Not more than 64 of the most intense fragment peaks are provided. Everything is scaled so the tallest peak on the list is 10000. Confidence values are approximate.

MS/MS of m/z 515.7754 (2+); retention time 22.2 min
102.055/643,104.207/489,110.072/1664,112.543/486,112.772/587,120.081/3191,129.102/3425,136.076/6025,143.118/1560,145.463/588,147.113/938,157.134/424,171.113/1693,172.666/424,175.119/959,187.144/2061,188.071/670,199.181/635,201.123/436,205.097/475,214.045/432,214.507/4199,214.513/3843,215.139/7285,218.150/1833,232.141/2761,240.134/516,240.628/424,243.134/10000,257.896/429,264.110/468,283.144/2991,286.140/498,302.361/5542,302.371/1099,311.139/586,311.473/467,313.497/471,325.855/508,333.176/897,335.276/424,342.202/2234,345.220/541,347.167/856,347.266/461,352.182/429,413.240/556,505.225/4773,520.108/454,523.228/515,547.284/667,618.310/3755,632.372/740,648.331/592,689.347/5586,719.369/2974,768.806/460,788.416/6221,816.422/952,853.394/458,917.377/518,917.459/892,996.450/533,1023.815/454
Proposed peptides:
1. LEVAIGDDAK, almost certain, 99%
Mods: none
Chemical formula: C44H75N11O17
Calculated monoisotopic mass: 1029.5342 Da
Precursor mass error: +1.9 ppm
Bond coverage: 8 of 9
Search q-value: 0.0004
Source protein: Type 4 apparatus protein DotY (dotY, Q5ZYR7)
Species: Legionella pneumophila
Interpreted peaks:
imm E	102.055
y1-H2O	129.102
internal-VA-CO	143.118
y1	147.113
internal-VA	171.113
y2-NH3	201.123
a2	215.139
y2	218.150
b2	243.134
internal-IGD	286.140
y3	333.176
b3	342.202
b4	413.240
y5	505.225
y6	618.310
y7	689.347
y8	788.416
y9	917.459

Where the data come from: Sample from Legionella pneumophila. Digestion enzyme: trypsin. Data were collected with HCD fragmentation on Q Exactive.